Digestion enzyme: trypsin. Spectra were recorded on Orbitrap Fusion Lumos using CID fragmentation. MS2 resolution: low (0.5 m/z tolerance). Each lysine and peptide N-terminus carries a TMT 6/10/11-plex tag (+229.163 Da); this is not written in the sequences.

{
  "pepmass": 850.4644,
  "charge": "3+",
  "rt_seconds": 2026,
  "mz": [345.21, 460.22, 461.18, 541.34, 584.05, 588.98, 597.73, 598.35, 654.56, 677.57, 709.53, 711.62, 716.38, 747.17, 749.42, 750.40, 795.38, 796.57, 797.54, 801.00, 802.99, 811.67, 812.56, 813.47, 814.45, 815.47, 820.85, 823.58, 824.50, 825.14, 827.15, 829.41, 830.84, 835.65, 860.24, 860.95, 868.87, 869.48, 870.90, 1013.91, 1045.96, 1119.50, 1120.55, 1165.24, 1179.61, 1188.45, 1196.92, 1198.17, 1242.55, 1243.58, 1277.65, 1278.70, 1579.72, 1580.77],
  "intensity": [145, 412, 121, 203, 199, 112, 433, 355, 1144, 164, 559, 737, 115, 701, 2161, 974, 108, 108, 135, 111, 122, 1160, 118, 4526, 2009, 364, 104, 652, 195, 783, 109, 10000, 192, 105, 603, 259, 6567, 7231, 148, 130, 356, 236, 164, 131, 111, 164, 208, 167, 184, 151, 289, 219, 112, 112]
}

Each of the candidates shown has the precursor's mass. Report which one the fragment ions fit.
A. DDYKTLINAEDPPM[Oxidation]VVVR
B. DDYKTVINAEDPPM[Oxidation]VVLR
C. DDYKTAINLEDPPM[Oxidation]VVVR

Final answer: A, DDYKTLINAEDPPM[Oxidation]VVVR.

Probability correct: 99%
Ions assigned: 813.47 = y(7); 1045.96 = y(16) 2+; 460.22 = b(2); 541.34 = b(5) 2+; 597.73 = b(6) 2+; 654.56 = b(7) 2+; 711.62 = b(8) 2+; 747.17 = b(9) 2+; 811.67 = b(10) 2+; 868.87 = b(11) 2+; 860.24 = b(11)-H2O 2+; 461.18 = b(2) isotope; 814.45 = y(7) isotope